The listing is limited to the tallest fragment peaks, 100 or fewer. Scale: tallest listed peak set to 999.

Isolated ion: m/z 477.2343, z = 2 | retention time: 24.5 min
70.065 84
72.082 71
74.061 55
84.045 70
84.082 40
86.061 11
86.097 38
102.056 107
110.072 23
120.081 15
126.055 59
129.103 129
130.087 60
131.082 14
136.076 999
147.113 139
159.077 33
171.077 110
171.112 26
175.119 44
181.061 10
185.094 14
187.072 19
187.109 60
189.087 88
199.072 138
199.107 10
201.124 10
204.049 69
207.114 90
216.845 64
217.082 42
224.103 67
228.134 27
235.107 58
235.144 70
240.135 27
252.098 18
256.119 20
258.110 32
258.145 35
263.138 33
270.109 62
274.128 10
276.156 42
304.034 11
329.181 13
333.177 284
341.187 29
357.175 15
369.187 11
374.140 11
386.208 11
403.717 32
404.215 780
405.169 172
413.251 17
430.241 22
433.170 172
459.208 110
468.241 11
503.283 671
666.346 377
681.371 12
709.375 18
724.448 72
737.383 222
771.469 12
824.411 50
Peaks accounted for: [(147.11, "y1 +K"), (276.16, "y2 +E"), (333.18, "y3 +G"), (404.22, "y4 +A"), (503.28, "y5 +V"), (666.35, "y6 +Y"), (737.38, "y7 +A"), (824.41, "y8 +S"), (217.08, "b2 +ES"), (129.10, "y1-H2O"), (130.09, "y1-NH3"), (258.15, "y2-H2O"), (386.21, "y4-H2O"), (199.07, "b2-H2O"), (270.11, "b3-H2O"), (433.17, "b4-H2O"), (102.06, "a1"), (189.09, "a2"), (131.08, "SA-CO internal"), (159.08, "SA internal"), (171.11, "VA internal"), (187.07, "GE internal"), (207.11, "AY-CO internal"), (228.13, "VAG internal"), (235.11, "AY internal"), (235.14, "YV-CO internal"), (258.11, "AGE internal"), (263.14, "YV internal"), (357.18, "VAGE internal"), (72.08, "V immonium"), (84.05, "E-H2O immonium"), (84.08, "K-NH3 immonium"), (136.08, "Y immonium")]
Top hit: ESAYVAGEK
Assignment confidence: very high
Chemical formula: C41H64N10O16 | Error: +4.1 ppm | Share of listed intensity explained: 78% | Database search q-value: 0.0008 | From protein: NSFL1 cofactor p47 (NSFL1C, Q9UNZ2) | Organism: Homo sapiens

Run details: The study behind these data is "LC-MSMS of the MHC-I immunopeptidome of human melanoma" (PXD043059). Taxonomy: Homo sapiens. Recorded for this sample: extract: MHC class I immunoprecipitated peptides. Sample preparation did not include digestion with a protease. The peptides were measured on orbitrap.